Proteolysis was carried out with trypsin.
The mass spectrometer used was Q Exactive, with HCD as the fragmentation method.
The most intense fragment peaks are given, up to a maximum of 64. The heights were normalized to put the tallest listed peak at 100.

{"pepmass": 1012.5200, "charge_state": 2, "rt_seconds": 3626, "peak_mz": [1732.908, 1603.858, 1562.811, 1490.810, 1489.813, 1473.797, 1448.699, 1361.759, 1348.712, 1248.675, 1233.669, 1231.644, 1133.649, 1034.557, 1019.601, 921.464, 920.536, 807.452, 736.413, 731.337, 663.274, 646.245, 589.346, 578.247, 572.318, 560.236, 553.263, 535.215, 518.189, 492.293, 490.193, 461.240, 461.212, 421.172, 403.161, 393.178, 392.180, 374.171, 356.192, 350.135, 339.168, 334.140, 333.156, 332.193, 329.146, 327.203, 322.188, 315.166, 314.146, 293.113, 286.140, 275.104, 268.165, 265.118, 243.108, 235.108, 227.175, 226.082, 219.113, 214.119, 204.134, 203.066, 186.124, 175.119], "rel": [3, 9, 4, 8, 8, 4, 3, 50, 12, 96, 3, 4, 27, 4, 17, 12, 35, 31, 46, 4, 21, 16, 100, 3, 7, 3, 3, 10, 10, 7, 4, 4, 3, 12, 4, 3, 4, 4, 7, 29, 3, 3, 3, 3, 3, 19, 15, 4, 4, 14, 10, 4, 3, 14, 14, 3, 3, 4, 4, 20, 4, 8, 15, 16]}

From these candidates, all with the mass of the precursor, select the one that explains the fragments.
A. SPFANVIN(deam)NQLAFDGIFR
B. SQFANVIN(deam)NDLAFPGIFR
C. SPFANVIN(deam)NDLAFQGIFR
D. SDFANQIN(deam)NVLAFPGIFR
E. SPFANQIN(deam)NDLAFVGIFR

SDFANQIN(deam)NVLAFPGIFR, labeled D.

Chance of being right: 98%
Ion assignments: y5 = 589.346, y11 = 1248.675, y12 = 1361.759, y6 = 736.413, y8 = 920.536, y7 = 807.452, b3 = 350.135, y10 = 1133.649, b6 = 663.274, int. NV = 214.119, int. NVL = 327.203, y9 = 1019.601, b6-NH3 = 646.245, y1 = 175.119, y2 = 322.188, int. NV-CO = 186.124, int. NQ = 243.108, b4 = 421.172, b5-NH3 = 518.189, b5 = 535.215, y14 = 1603.858, b2 = 203.066, y13+i = 1490.810, y13 = 1489.813, y5-NH3 = 572.318, y4 = 492.293, int. NQI = 356.192, b4-H2O = 403.161, int. FA = 219.113, y11-NH3 = 1231.644, int. ANQ = 314.146, int. N(deam)NV = 329.146, int. DFA = 334.140, int. FANQ = 461.212, a4 = 393.178, int. PGI = 268.165, int. FAN = 333.156